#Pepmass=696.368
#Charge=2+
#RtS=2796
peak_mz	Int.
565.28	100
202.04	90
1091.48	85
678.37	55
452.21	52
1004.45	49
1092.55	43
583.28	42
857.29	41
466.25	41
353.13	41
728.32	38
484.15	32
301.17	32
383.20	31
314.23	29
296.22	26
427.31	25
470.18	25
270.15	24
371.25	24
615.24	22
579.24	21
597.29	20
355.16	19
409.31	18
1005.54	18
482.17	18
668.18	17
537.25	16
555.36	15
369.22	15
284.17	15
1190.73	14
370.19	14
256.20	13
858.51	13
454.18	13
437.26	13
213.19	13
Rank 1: SNVSFELNNLVR [99%]
Elemental formula: C60H98N18O20; Calculated monoisotopic mass: 1390.7205 Da; Cleavages seen: 6 of 11; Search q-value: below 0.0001; Protein's organism: Bacillus subtilis; Observed mass: 1390.721 Da; Stretches of unproven order: S1-N2, N8-R12
Assignments:
202.04	b2
284.17	b3-NH3
301.17	b3
369.22	y3-H2O
484.15	y4-NH3
537.25	y9-H2O++
597.29	y5-H2O
615.24	y5
728.32	y6
857.29	y7
1004.45	y8
1005.54	y8 isotope
1091.48	y9
1092.55	y9 isotope
1190.73	y10

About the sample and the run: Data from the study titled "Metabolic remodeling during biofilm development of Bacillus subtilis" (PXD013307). The biological material was derived from Bacillus subtilis subsp. subtilis NCIB 3610 = ATCC 6051 = DSM 10. The sample: strain: NCIB 3610; material: pellicle biofilm cells; time: 32 h. Enzymatic digestion was performed using trypsin. Peptides were fragmented with HCD. Expect fragment mass errors of up to 0.5 m/z.